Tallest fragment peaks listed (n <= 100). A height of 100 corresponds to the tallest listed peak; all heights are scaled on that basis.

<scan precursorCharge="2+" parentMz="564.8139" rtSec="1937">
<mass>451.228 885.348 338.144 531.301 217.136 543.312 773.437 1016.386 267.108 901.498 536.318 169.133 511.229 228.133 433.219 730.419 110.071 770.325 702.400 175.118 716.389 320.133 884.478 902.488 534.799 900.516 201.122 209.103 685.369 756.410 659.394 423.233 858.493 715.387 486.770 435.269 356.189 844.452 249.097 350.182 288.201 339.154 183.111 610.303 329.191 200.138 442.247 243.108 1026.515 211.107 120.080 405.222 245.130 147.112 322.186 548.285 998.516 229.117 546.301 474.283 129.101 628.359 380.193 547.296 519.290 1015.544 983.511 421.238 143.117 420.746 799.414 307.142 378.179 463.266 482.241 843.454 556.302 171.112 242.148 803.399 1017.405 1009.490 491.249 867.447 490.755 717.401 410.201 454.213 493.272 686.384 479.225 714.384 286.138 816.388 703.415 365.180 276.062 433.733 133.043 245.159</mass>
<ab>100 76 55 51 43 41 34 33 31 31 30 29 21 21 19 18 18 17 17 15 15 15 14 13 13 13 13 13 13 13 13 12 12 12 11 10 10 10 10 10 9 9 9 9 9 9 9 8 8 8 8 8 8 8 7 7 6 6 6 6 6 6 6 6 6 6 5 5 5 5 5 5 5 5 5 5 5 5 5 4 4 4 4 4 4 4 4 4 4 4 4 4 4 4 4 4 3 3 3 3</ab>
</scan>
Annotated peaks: 175.118 is y(1) | 288.201 is y(2) | 474.283 is y(3) | 531.301 is y(4) | 702.400 is y(5) | 773.437 is y(6) | 901.498 is y(7) | 1015.544 is y(8) | 228.133 is b(2) | 356.189 is b(3) | 685.369 is y(5)-17 | 756.410 is y(6)-17 | 998.516 is y(8)-17 | 211.107 is b(2)-17 | 410.201 is b(4)-17 | 200.138 is a(2) | 556.302 is p-17^2
Possible peptides:
1. LNQAK[+43.0058]GWLR (good)
PTMs: carbamylation on K5
Formula: C50H81N17O13
Calculated mass: 1127.6200 Da
Mass error: -6.0 ppm
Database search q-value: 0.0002
Order taken from the database: none

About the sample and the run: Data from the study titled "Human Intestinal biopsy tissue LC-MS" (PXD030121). This one is from Homo sapiens. Recorded for this sample: material: colon biopsy tissue; clinical group: severe ulcerative colitis; treatment: none (no infliximab history). The enzyme used for digestion was trypsin. Acquired on Orbitrap Exploris 480 with HCD.